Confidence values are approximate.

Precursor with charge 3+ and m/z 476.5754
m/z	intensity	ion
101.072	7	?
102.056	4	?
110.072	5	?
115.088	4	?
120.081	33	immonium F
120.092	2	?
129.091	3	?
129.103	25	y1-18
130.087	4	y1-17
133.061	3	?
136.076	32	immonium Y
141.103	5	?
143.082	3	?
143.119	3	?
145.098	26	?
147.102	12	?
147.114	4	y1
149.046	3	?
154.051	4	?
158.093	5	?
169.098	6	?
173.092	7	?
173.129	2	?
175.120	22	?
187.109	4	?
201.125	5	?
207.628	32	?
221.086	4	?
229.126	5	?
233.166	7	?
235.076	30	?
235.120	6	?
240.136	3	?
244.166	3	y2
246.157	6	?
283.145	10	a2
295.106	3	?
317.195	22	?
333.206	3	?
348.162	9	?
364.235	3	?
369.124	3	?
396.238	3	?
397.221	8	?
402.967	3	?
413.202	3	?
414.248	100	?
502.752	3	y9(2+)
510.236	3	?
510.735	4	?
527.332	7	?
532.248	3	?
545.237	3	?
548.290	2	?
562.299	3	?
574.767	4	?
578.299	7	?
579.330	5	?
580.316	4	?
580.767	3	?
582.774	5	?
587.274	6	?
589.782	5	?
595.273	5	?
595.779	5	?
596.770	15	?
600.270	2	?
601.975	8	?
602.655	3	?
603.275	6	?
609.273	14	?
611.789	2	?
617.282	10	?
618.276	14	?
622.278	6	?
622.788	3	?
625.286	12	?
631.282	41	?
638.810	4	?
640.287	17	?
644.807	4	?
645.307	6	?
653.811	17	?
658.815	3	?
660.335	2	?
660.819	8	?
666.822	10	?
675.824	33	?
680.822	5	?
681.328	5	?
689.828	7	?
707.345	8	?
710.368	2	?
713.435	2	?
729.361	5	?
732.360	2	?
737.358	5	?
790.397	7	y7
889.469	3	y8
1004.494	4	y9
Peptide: YFLDVDDSKTPK - fairly confident, 90%
Modified residues: none
Calculated monoisotopic mass: 1426.6980 Da
Precursor mass error: +4.4 ppm
Cleavages seen: 5 of 11
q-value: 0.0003
Taxon: Saccharomyces cerevisiae
Measured neutral mass: 1426.704 Da
Order not fixed by the main ion series: Y1-L3, D6-T10

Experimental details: Derived from Saccharomyces cerevisiae. Sample conditions: material: mitochondria; genotype: fmp40 deletion; method: Orbitrap Exploris 480, DDA positive mode. Enzyme used for proteolysis: trypsin. Fragmentation method: HCD.